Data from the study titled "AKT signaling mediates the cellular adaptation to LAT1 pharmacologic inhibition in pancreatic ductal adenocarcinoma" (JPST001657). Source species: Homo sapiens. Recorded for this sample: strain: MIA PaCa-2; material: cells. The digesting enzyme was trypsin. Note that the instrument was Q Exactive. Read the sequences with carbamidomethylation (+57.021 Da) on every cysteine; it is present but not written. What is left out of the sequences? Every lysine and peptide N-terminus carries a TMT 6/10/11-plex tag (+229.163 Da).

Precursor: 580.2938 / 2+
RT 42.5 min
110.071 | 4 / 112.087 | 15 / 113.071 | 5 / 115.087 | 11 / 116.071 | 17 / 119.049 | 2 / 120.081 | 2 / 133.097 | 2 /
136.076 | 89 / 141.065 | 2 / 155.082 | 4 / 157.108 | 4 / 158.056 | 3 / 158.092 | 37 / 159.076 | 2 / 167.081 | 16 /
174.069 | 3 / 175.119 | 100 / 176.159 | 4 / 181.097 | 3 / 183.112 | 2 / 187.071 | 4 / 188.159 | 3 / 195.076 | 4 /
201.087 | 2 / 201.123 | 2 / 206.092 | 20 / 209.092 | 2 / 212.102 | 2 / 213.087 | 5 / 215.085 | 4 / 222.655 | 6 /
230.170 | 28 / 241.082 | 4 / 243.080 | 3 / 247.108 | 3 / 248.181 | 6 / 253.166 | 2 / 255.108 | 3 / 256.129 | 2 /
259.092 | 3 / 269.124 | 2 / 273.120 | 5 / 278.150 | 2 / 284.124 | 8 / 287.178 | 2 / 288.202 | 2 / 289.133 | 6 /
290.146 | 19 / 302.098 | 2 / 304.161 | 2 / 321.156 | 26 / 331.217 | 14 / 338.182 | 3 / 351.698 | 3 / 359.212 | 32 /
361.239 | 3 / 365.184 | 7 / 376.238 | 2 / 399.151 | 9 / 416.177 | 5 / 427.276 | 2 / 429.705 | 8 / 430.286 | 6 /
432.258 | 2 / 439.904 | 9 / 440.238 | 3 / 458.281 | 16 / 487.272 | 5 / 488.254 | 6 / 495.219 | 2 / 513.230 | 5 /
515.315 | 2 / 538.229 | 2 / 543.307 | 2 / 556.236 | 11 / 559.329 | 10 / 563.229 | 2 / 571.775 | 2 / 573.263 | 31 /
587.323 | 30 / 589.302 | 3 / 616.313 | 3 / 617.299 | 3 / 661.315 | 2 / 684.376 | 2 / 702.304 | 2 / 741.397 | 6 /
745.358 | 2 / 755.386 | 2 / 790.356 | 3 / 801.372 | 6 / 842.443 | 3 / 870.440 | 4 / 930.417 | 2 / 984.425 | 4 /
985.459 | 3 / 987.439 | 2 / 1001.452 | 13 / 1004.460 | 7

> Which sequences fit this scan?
{"EVEPGEDR": "firm"}

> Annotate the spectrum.
y1 175.119, y2 290.146, y5 573.263, y6 702.304, y7 801.372, b1 359.212, b2 458.281, b3 587.323, b4 684.376, b5 741.397, b6 870.440, b7 985.459, y1-18 157.108, y1-17 158.092, y2-17 273.120, y5-17 556.236, a1 331.217, a2 430.286, a3 559.329, a6 842.443, precursor-17^2 571.775, internal PG 155.082, internal GE-28 159.076, internal GE 187.071, internal EPG 284.124, internal GED 302.098, internal PGED 399.151, imm R-17 112.087, whole tag 230.170

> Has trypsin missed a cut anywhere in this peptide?
No site was missed.

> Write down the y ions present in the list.
y1, y2, y5, y6 and y7.